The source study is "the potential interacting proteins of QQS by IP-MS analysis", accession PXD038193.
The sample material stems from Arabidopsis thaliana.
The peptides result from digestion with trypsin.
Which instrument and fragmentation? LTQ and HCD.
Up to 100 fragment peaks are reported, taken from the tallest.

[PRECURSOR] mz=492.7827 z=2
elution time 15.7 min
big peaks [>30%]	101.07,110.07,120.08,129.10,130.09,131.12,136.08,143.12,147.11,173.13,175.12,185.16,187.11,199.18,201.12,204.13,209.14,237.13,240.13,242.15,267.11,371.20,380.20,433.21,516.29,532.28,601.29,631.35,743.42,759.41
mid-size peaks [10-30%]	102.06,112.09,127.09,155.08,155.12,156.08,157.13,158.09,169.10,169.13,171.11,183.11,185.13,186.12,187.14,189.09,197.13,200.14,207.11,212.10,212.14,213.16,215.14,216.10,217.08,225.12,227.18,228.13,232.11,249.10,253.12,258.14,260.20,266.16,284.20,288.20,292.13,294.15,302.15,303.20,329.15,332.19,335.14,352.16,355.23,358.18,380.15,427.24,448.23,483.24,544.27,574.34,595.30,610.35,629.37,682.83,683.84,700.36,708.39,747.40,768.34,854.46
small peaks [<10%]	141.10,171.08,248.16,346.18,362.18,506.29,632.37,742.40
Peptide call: LQNINNIR (0.90)
Bond coverage: 5 of 7
Species: Arabidopsis thaliana
Measured neutral mass: 983.551 Da
Peak annotations:
- Imm-Q, 101.07
- Imm-R-17, 112.09
- y1-17, 158.09
- y1, 175.12
- b2-17, 225.12
- b2, 242.15
- y2, 288.20
- y4, 516.29
- y5, 629.37
- y6, 743.42